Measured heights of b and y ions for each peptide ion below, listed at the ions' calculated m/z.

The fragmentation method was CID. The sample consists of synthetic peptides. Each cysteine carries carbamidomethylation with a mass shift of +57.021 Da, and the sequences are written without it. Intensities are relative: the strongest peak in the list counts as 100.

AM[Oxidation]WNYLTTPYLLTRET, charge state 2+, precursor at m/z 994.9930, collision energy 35
405.209	12	y3
506.257	32	y4
519.202	6	b4
619.341	42	y5
654.364	4	y11(2+)
682.265	26	b5
732.425	36	y6
795.349	23	b6
870.943	4	b14(2+)
885.957	42	y14(2+)
895.488	6	y7
896.397	18	b7
935.464	28	b15(2+)
959.474	4	y15(2+)
997.445	2	b8
1093.589	88	y9
1094.498	56	b9
1194.636	100	y10
1257.561	6	b10
1307.721	60	y11
1370.645	11	b11
1470.784	17	y12
1483.729	11	b12
1584.777	13	b13
1770.906	6	y14

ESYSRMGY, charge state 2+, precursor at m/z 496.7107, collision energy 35
182.081	80	y1
217.082	6	b2
239.103	100	y2
370.143	71	y3
380.145	3	b3
388.673	64	y6(2+)
406.174	14	b7(2+)
432.189	6	y7(2+)
467.177	5	b4
526.244	76	y4
613.276	74	y5
623.278	6	b5
754.319	6	b6
776.340	26	y6
811.340	14	b7

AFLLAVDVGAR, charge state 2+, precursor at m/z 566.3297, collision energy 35
175.119	11	y1
219.113	18	b2
246.156	22	y2
303.178	36	y3
308.674	2	y6(2+)
332.197	40	b3
344.193	16	y7(2+)
402.246	27	y4
445.281	42	b4
457.277	44	y9(2+)
516.318	73	b5
517.273	87	y5
530.811	36	y10(2+)
615.386	49	b6
616.341	91	y6
687.378	100	y7
730.413	18	b7
800.462	64	y8
829.482	27	b8
886.503	33	b9
913.547	22	y9
957.540	16	b10

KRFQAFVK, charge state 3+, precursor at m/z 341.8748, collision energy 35
143.105	2	b2(2+)
147.113	35	y1
197.128	5	y3(2+)
216.640	4	b3(2+)
232.647	4	y4(2+)
246.181	9	y2
280.669	1	b4(2+)
285.203	5	b2
296.676	2	y5(2+)
316.187	5	b5(2+)
370.211	21	y6(2+)
389.722	17	b6(2+)
393.250	27	y3
432.272	6	b3
439.256	58	b7(2+)
448.261	100	y7(2+)
464.287	37	y4
560.330	2	b4
592.345	1	y5
631.367	4	b5
739.414	4	y6

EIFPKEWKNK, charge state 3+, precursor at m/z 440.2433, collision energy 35
288.169	75	y4(2+)
372.700	12	b6(2+)
465.264	100	y7(2+)
465.740	38	b7(2+)
538.798	100	y8(2+)
586.809	25	b9(2+)